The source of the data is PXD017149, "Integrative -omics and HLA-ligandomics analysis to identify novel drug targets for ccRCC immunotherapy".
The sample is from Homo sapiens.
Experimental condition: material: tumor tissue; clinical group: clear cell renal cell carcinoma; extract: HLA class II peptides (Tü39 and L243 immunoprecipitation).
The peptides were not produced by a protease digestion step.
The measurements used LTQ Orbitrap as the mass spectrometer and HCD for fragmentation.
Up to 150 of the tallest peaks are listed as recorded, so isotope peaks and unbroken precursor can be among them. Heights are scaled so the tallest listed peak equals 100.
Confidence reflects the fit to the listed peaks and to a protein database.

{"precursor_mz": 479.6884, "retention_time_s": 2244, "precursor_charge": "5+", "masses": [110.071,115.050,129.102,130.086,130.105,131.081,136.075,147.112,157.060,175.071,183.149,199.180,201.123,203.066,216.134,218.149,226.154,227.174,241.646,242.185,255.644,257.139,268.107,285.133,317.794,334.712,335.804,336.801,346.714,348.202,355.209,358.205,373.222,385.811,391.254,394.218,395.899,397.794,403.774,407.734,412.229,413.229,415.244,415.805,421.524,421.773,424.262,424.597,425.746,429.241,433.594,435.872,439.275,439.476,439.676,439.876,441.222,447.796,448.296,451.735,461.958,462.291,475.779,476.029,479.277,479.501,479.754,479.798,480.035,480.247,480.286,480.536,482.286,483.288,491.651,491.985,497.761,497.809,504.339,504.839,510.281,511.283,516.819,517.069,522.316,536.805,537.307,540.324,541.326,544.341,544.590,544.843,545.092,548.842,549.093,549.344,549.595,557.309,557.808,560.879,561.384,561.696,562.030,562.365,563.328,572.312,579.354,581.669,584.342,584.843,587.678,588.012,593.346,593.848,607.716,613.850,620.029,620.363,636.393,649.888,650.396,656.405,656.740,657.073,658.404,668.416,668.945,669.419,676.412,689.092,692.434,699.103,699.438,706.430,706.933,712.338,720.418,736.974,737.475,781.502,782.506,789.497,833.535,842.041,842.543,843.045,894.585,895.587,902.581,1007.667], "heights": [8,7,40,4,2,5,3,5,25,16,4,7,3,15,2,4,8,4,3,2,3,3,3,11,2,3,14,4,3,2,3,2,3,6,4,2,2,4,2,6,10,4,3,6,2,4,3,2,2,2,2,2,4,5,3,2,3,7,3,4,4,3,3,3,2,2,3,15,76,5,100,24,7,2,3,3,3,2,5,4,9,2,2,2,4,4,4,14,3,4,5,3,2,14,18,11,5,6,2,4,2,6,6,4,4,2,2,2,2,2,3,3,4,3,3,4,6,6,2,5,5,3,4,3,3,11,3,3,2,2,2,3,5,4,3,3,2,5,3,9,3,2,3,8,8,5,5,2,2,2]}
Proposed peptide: SDPKFHPLHSKIIIIKKGHAK (99%)
Modifications: none
Formula: C112H184N32O26
Intensity explained: 35%
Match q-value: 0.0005
Protein: Insulin-like growth factor-binding protein 3 (IGFBP3, P17936)
Order not shown by the fragments: S1-D2, F5-H6, P7-L8, H9-K11
Peak assignments: 110.071: immonium H; 129.102: y(1)-H2O; 130.086: y(1)-NH3; 130.105: y(1)-H2O iso1; 147.112: y(1); 175.071: a(2); 201.123: y(2)-NH3; 203.066: b(2); 218.149: y(2); 334.712: y(6)(2+); 348.202: int HPL; 355.209: y(3); 373.222: int PKF; 391.254: y(7)(2+); 394.218: y(4)-H2O; 412.229: y(4); 413.229: int KFH; 439.275: y(19)(5+); 439.476: y(19)(5+) iso1; 439.676: y(19)(5+) iso2; 439.876: y(19)(5+) iso3; 447.796: y(8)(2+); 448.296: y(8)(2+) iso1; 491.651: y(13)(3+); 491.985: y(13)(3+) iso1; 504.339: y(9)(2+); 504.839: y(9)(2+) iso1; 510.281: int PKFH; 511.283: int PKFH iso1; 540.324: y(5); 541.326: y(5) iso1; 560.879: y(10)(2+); 561.384: y(10)(2+) iso1; 561.696: y(15)(3+); 562.030: y(15)(3+) iso1; 562.365: y(15)(3+) iso2; 563.328: int PLHSK; 656.405: y(17)(3+); 656.740: y(17)(3+) iso1; 657.073: y(17)(3+) iso2; 668.416: y(6); 669.419: y(6) iso1; 676.412: int PLHSKI; 699.103: y(18)(3+); 699.438: y(18)(3+) iso1; 712.338: b(6); 720.418: int PKFHPL; 736.974: y(13)(2+); 737.475: y(13)(2+) iso1; 781.502: y(7); 782.506: y(7) iso1; 833.535: y(15)-NH3(2+); 842.041: y(15)(2+); 842.543: y(15)(2+) iso1; 843.045: y(15)(2+) iso2; 894.585: y(8); 895.587: y(8) iso1; 1007.667: y(9)